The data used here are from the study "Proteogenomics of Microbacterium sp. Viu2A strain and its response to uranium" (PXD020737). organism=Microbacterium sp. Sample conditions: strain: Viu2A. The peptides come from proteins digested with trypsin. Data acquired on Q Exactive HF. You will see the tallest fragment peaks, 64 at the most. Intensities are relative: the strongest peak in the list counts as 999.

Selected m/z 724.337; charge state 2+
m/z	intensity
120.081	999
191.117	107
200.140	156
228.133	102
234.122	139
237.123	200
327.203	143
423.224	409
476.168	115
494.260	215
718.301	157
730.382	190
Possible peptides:
1. NLVC(cam)AC(cam)PPVEAFA [90%]
Chemical formula: C63H98N16O19S2
Source protein: Glycine dehydrogenase (decarboxylating) (gcvP, A0AAJ5SK22)
Residues whose order the peaks leave open: N1-L2, C4-C6, P7-A11, F12-A13
Assigned peaks:
mz,ion
120.081,F immonium
423.224,int(PPVE)
494.260,int(PPVEA)
237.123,y2
730.382,y7
718.301,b6
200.140,a2
327.203,b3
228.133,b2